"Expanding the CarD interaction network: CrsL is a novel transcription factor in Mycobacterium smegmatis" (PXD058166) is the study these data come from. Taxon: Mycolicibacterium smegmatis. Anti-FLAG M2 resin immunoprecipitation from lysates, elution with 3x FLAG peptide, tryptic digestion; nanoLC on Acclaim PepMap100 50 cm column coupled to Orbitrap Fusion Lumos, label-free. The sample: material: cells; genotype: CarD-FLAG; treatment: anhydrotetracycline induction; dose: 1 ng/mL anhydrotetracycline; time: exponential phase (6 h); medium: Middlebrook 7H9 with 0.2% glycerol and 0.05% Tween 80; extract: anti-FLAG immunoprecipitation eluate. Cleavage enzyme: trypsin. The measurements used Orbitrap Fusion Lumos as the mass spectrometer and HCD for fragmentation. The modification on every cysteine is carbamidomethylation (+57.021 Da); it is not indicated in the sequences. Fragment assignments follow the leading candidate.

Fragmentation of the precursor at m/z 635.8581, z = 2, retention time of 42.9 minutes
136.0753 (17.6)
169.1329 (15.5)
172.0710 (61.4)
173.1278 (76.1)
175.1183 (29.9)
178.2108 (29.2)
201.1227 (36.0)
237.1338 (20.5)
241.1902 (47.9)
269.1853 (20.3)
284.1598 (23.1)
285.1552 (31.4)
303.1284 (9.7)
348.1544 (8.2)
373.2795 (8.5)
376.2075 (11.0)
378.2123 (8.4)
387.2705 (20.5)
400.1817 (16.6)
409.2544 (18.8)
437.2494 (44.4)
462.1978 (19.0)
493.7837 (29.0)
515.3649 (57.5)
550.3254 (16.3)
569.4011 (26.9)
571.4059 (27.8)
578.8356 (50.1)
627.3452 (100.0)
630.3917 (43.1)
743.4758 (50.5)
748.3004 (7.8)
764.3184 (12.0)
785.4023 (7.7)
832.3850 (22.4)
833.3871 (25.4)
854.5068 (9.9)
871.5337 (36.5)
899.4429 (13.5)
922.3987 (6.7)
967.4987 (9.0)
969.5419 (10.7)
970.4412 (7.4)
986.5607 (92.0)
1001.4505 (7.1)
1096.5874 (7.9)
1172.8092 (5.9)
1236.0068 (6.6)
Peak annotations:
m/z 172.0710: b2
m/z 175.1183: y1
m/z 285.1552: b3
m/z 387.2705: y3
m/z 400.1817: b4
m/z 493.7837: y8++
m/z 515.3649: y4
m/z 550.3254: y9++
m/z 578.8356: y10++
m/z 627.3452: precursor-NH3++
m/z 630.3917: y5
m/z 743.4758: y6
m/z 854.5068: y7-NH3
m/z 871.5337: y7
m/z 969.5419: y8-NH3
m/z 986.5607: y8
m/z 1096.5874: b10
Top candidate: NGLDQLDKLVR - almost certain, 99%
Modifications: none
Chemical formula: C54H95N17O18
Share of listed intensity explained: 52%
Backbone bonds with an ion: 9 of 10
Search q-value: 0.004
Protein: UvrABC system protein A (uvrA, A0QYW4)
Position in protein: 687-697
Species: Mycolicibacterium smegmatis
Cleavage: one end was not made by the enzyme
Residues the ladder does not order: L9-V10